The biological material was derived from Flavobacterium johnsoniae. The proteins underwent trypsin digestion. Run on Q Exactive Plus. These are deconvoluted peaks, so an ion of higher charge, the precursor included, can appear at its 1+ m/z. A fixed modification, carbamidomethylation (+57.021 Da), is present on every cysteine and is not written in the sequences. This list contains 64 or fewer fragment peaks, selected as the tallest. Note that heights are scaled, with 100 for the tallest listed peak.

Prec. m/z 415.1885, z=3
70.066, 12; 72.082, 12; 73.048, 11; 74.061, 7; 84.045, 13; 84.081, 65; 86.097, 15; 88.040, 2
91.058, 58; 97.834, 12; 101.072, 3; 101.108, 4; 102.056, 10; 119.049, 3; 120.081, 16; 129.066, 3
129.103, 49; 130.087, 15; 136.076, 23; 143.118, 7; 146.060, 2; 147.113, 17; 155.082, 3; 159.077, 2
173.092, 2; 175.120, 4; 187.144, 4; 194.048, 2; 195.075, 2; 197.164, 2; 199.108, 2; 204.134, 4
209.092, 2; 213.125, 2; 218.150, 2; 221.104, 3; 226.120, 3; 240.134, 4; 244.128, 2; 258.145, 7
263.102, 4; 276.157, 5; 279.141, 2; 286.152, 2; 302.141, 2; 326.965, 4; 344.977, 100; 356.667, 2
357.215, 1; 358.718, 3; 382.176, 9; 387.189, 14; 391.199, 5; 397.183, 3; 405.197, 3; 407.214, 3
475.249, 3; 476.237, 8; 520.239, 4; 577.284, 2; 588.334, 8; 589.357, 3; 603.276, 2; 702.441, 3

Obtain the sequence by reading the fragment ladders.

Charge 3+ and m/z 415.1885 put the neutral mass of the precursor at 1242.544 Da.

In the y series, reading runs from the C-terminus and begins at water plus a proton (19.018):
y1 147.113: +128.095 = K
y2 276.157: +129.044 = E
y3 405.197: +129.040 = E
y4 476.237: +71.040 = A
y5 577.284: +101.047 = T
Mass difference, last y ion to MH+: 666.27 = a stretch that the mass alone does not identify

b series | from N-terminus | start H+ (1.007):
b(n) 391.199: +390.192 = a stretch that the mass alone does not identify
b(n) 520.239: +129.040 = E

The complement of y 577.284 lies 147.04 from b 520.239: M(+15.99)

These steps get as far as <390.192>EM[Oxidation]TAEEK, leaving the gaps open.

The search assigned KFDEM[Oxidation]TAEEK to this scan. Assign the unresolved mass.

KFD accounts for the 390.192 gap (calc. 390.190).
Peptide mass: 1242.544 Da (calculated).

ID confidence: near certain
Peak annotations: 74.061: y(1)^2+, 84.045: immonium E-H2O, 84.081: immonium K-NH3, 88.040: immonium D, 101.108: a(1), 102.056: immonium E, 120.081: immonium F, 129.103: y(1)-H2O, 130.087: y(1)-NH3, 147.113: y(1), 258.145: y(2)-H2O, 276.157: y(2), 387.189: y(3)-H2O, 391.199: b(3), 405.197: y(3), 476.237: y(4), 520.239: b(4), 577.284: y(5), 603.276: b(5)-CH4SO